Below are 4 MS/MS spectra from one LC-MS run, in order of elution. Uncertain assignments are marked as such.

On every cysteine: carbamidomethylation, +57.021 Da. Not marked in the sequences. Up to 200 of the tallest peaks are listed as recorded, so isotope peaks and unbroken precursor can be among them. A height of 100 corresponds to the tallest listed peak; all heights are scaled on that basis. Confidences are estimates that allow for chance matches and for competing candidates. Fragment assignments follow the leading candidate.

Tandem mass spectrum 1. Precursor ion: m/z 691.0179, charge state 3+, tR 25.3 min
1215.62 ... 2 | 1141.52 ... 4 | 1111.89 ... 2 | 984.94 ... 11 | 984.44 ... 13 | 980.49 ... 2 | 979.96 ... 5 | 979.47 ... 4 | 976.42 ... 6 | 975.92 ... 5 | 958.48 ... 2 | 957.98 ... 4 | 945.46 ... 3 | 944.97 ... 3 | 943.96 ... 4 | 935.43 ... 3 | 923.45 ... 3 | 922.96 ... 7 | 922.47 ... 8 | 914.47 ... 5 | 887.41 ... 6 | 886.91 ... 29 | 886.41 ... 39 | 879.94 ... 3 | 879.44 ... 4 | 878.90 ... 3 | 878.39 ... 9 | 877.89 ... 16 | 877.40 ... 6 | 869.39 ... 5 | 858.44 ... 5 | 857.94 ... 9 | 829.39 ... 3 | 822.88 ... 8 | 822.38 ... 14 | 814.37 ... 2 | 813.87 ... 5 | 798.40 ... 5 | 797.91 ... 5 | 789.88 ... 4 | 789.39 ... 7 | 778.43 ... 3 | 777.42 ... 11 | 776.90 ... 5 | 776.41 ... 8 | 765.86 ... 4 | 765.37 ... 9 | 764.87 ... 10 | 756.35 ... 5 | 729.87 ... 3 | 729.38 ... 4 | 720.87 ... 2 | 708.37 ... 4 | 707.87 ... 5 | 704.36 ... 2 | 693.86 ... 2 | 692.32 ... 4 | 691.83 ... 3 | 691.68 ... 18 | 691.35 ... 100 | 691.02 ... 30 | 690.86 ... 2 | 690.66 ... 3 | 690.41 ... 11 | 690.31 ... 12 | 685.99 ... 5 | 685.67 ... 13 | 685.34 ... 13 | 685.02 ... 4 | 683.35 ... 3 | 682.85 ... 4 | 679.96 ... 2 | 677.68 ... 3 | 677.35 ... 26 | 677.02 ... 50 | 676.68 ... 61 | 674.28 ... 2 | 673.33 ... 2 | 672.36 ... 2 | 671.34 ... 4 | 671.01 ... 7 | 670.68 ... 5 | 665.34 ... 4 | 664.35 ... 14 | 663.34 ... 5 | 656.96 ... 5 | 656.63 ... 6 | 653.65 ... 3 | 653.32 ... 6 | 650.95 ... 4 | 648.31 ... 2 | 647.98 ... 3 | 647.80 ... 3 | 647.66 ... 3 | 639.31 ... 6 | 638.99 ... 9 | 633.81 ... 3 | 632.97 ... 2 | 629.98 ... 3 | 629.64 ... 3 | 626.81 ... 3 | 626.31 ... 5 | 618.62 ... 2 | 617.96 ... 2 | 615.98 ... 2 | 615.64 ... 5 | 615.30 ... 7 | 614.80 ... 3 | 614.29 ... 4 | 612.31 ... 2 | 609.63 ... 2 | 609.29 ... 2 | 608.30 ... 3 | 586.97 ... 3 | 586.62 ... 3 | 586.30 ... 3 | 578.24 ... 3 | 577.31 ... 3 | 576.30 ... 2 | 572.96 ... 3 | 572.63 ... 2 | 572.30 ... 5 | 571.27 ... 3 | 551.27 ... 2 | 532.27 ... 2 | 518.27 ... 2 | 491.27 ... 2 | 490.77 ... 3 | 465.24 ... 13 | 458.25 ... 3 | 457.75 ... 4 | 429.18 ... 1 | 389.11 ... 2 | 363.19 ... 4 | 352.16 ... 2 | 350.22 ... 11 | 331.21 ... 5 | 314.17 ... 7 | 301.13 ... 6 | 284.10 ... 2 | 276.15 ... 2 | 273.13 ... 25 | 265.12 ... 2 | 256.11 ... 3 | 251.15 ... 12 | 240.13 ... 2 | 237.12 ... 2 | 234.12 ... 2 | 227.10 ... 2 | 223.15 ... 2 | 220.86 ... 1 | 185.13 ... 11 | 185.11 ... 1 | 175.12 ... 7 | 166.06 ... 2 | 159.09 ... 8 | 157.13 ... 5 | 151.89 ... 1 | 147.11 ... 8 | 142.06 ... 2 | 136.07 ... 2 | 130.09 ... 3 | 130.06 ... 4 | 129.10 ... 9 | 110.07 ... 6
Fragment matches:
- 147.11: y1
- 276.15: y2
- 363.19: y3
- 577.31: y5
- 664.35: y6
- 777.42: y7
- 457.75: y8++
- 1215.62: y11
- 608.30: y11++
- 693.86: y12++
- 729.38: y13++
- 797.91: y14++
- 879.44: y15++
- 943.96: y16++
- 629.64: y16+++
- 979.47: y17++
- 653.32: y17+++
- 185.13: b2
- 314.17: b3
- 614.29: b5
- 685.34: b6
- 647.80: b11++
- 704.36: b12++
- 129.10: y1-H2O
- 130.09: y1-NH3
- 720.87: y13-NH3++
- 935.43: y16-NH3++
- 789.39: b14-H2O++
- 789.88: b14-NH3++
- 157.13: a2
- 586.30: a5
- 685.02: p-H2O+++
- 691.02: p+++
- 110.07: H immonium
- 136.07: Y immonium
- 458.25: y8++ 13C
- 629.98: y16+++ 13C
- 653.65: y17+++ 13C
- 729.87: y13++ 13C
- 778.43: y7 13C
- 798.40: y14++ 13C
- 879.94: y15++ 13C
- 979.96: y17++ 13C
Proposed sequence: LAEYHAK(carb)ATEHLSTLSEK
Match probability: 85%
PTMs: carbamylation on K7
Chemical formula: C90H143N25O31
Precursor error: -3.0 ppm
Intensity explained: 21%
Bonds covered: 14 of 17
Observed mass: 2070.032 Da
Order taken from the database: A8-E10, T14-L15

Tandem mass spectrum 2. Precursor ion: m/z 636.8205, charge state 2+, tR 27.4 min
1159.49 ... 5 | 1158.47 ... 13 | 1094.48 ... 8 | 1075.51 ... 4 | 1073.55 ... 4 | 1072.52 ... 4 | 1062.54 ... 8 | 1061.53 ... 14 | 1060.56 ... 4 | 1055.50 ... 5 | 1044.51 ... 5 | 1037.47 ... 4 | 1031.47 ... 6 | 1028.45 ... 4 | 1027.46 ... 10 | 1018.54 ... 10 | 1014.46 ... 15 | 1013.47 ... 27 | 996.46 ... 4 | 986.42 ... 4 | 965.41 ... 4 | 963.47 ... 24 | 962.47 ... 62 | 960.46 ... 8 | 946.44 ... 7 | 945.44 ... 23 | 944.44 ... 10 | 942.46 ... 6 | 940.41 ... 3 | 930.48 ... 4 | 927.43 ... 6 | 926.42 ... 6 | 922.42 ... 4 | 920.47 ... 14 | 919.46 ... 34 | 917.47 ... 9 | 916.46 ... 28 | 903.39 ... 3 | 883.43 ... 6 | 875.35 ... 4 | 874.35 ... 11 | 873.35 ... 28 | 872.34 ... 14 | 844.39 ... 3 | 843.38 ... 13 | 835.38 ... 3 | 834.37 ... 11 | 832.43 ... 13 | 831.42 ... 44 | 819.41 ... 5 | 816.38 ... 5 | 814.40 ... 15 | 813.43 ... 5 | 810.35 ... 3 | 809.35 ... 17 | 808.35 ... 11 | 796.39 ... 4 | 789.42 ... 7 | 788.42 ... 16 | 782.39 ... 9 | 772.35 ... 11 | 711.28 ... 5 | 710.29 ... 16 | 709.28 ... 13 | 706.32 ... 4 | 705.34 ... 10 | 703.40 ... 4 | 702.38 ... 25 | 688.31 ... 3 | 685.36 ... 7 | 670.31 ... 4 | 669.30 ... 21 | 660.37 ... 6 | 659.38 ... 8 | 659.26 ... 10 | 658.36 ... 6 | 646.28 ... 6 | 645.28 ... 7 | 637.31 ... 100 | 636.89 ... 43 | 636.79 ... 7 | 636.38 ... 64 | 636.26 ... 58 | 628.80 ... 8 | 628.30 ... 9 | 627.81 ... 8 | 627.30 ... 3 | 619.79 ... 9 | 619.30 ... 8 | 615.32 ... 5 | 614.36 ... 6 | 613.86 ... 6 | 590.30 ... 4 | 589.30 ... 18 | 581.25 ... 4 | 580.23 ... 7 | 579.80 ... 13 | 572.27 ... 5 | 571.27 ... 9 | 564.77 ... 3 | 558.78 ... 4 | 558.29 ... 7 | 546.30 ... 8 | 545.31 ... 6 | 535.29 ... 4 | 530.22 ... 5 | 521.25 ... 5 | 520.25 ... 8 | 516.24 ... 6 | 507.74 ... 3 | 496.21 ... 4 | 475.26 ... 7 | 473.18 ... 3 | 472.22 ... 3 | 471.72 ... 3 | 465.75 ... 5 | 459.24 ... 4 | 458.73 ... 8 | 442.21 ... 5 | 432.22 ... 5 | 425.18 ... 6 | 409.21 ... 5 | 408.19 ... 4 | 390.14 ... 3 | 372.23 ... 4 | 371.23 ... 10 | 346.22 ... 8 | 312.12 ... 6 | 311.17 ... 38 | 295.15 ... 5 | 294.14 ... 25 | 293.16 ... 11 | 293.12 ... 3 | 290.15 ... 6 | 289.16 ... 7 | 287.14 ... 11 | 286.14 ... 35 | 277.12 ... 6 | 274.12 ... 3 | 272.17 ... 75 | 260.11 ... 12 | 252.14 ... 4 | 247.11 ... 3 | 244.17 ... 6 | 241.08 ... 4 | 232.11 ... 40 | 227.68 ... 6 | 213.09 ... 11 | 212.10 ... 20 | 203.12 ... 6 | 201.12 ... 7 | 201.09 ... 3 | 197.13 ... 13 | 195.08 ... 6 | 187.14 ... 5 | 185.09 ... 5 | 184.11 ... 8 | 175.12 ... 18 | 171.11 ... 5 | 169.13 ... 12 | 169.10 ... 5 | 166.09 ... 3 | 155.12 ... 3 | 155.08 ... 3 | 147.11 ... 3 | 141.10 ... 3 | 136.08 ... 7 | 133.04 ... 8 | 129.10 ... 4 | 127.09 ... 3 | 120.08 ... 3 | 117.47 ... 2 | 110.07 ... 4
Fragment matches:
- 175.12: y1
- 346.22: y2
- 475.26: y3
- 589.30: y4
- 702.38: y5
- 831.42: y6
- 962.47: y7
- 1061.53: y8
- 579.80: y9++
- 212.10: b2
- 311.17: b3
- 442.21: b4
- 685.36: y5-NH3
- 814.40: y6-NH3
- 945.44: y7-NH3
- 1044.51: y8-NH3
- 195.08: b2-NH3
- 293.16: b3-H2O
- 294.14: b3-NH3
- 425.18: b4-NH3
- 184.11: a2
- 627.81: p-H2O++
- 628.30: p-NH3++
- 295.15: b3-NH3 13C
- 628.80: p-NH3++ 13C
- 832.43: y6 13C
- 946.44: y7-NH3 13C
- 963.47: y7 13C
- 1062.54: y8 13C
Proposed sequence: NPVMELNEK(carb)R
Match probability: 90%
PTMs: carbamylation on K9
Chemical formula: C52H89N17O18S
Precursor error: -2.2 ppm
Intensity explained: 25%
Bonds covered: 9 of 9
Observed mass: 1271.626 Da
Order taken from the database: none

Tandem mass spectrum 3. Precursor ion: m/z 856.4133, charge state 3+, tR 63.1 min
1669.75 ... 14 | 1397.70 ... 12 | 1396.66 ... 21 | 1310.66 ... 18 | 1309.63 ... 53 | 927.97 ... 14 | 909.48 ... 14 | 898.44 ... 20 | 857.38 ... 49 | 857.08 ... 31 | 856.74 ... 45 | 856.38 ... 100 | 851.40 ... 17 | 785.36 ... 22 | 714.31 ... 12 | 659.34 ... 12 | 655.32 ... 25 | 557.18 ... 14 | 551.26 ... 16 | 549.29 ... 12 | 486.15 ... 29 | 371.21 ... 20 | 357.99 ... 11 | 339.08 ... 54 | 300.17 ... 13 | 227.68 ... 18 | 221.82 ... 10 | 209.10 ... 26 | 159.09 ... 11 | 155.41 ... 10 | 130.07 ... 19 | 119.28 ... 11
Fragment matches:
- 659.34: y7
- 909.48: y9
- 549.29: y11++
- 1309.63: y13
- 655.32: y13++
- 1396.66: y14
- 1669.75: y16
- 209.10: b2
- 551.26: b6
- 714.31: b7
- 785.36: b8
- 898.44: b9
- 159.09: W immonium
Proposed sequence: AHDGGIYAISWSPDSTHLLSASGD(-h2o)K
Match probability: 15%
Other contenders: AHDGGIYAISWSPDSTHLLSAS(-h2o)GDK [10%]; AHDGGIYAISWSPDSTHLLS(-h2o)ASGDK [10%]
The fragments leave the site open.
Observed mass: 2566.218 Da

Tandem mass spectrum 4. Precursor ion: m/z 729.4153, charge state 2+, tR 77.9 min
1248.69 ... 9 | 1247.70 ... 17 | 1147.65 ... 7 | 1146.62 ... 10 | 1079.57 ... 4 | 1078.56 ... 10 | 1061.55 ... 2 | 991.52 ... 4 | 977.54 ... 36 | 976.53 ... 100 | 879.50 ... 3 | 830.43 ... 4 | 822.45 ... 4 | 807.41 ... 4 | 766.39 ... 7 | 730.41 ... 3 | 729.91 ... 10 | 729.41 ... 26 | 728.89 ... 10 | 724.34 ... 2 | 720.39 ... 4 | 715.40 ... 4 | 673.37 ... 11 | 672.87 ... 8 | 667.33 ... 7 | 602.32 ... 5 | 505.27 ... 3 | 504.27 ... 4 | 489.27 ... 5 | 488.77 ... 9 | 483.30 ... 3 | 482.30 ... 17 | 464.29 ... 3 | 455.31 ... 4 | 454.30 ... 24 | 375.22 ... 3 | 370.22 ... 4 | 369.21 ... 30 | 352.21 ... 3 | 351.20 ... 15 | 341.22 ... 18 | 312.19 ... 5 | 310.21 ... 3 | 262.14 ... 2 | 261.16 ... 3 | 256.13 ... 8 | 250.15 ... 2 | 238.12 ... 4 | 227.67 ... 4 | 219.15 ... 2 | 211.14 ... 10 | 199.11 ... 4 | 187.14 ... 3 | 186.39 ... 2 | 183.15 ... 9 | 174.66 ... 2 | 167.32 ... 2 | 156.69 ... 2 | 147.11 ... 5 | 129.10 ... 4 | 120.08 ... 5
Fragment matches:
- 147.11: y1
- 262.14: y2
- 375.22: y3
- 504.27: y4
- 667.33: y5
- 766.39: y6
- 976.53: y8
- 488.77: y8++
- 1146.62: y10
- 1247.70: y11
- 672.87: y12++
- 211.14: b2
- 312.19: b3
- 369.21: b4
- 482.30: b5
- 129.10: y1-H2O
- 351.20: b4-H2O
- 464.29: b5-H2O
- 183.15: a2
- 341.22: a4
- 454.30: a5
- 729.41: p++
- 199.11: internal-PT
- 238.12: internal-PTG-H2O
- 256.13: internal-PTG
- 310.21: internal-PIV
- 715.40: internal-PIVYEL
- 352.21: b4-H2O 13C
- 370.22: b4 13C
- 455.31: a5 13C
- 483.30: b5 13C
- 489.27: y8++ 13C
- 673.37: y12++ 13C
- 729.91: p++ 13C
- 730.41: p++ 13C2
- 977.54: y8 13C
Proposed sequence: LPTGIPIVYELDK
Match probability: 99%
PTMs: none
Chemical formula: C69H112N14O20
Precursor error: -1.2 ppm
Intensity explained: 81%
Bonds covered: 11 of 12
Observed mass: 1456.816 Da
Order taken from the database: P6-I7

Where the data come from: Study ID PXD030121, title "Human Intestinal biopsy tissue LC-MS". organism=Homo sapiens. Recorded for this sample: material: colon biopsy tissue; clinical group: severe ulcerative colitis; treatment: none (no infliximab history). The enzyme used for digestion was trypsin. MS/MS on Orbitrap Exploris 480, fragmentation by HCD.